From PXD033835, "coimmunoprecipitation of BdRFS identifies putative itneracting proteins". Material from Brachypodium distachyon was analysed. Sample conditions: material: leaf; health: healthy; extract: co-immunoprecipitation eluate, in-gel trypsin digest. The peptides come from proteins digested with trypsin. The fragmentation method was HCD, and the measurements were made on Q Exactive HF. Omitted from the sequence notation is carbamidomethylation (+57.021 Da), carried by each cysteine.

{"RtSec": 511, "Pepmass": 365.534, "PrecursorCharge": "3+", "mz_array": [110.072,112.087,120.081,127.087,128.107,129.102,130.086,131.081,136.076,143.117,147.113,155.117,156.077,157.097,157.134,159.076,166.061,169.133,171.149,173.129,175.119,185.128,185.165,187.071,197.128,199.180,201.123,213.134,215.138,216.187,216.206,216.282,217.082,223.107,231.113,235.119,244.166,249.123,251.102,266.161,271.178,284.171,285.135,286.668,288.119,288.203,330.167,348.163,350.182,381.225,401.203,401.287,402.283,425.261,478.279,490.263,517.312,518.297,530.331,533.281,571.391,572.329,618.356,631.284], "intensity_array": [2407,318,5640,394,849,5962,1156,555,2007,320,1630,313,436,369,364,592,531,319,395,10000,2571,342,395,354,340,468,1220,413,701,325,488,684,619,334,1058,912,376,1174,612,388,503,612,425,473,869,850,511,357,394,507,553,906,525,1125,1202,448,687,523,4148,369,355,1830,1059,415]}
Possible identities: {"SIEFTDRVK": "98%"}
Mods: none | Chemical formula: C48H79N13O16 | Bond coverage: 6 of 8 | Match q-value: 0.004 | From protein: Uncharacterized protein (LOC100833521, I1H9V2) | Residues: 90-98 | Protein's organism: Brachypodium distachyon | Observed mass: 1093.580 Da | Order not shown by the fragments: S1-I2, R7-V8
Ion assignments:
a2	173.13
y1-H2O	129.10
F immonium	120.08
y1	147.11
b2	201.12
y1-NH3	130.09
y5	618.36
y4	517.31
y3	402.28
b3	330.17
R-NH3 immonium	112.09